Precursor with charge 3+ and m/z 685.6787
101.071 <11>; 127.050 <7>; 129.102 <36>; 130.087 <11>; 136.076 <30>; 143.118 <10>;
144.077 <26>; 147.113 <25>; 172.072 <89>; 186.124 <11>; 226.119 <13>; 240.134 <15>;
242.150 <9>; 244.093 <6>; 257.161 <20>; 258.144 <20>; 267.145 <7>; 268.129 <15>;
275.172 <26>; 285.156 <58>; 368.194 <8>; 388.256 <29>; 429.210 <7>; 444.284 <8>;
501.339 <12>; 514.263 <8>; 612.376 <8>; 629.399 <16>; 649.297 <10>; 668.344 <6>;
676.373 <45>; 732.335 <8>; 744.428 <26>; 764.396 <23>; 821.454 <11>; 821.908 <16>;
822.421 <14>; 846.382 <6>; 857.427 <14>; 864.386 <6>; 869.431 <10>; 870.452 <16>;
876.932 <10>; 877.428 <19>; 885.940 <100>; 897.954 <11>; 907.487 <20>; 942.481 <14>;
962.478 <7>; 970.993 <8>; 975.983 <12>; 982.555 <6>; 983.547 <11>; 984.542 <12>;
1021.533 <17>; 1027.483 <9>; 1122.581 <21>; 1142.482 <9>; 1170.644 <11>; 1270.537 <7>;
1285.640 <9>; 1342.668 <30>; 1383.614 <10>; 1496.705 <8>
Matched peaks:
ion	m/z
y16++	885.94
b2+	172.07
b3+	285.16
y1-H2O+	129.10
immonium Y	136.08
y11+	1342.67
y3+	388.26
a2+	144.08
y6+	744.43
y2+	275.17
y1+	147.11
y13++	764.40
y9+	1122.58
y7+	907.49
y2-NH3+	258.14
a3+	257.16
y16-NH3++	877.43
y8+	1021.53
y5+	629.40
y14++	821.91
b3-NH3+	268.13
y15++	857.43
y17++	942.48
y4+	501.34
immonium Q	101.07
y1-NH3+	130.09
internal GK	186.12
y16-H2O++	876.93
internal QI	242.15
y10+	1285.64
y18++	970.99
y5-NH3+	612.38
b3-H2O+	267.15
y18-NH3++	962.48
internal DQ	244.09
First choice: NGLGADGKGYTNYDQIIQK (99%)
Modified residues: none; Elemental formula: C89H139N25O31; Theoretical neutral mass: 2054.0069 Da; Error: +3.6 ppm; Share of listed intensity explained: 72%; Taxon: Cellulophaga lytica; Observed mass: 2054.014 Da; Order taken from the database: G7-K8

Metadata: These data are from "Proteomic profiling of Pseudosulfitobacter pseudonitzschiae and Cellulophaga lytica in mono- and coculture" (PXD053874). The study covers Cellulophaga lytica and Pseudosulfitobacter pseudonitzschiae. The sample: material: cells from agar colonies; medium: RMAR agar (1.2% agar). The digesting enzyme was trypsin. The instrument in this experiment was Orbitrap Exploris 480; ions were fragmented by HCD.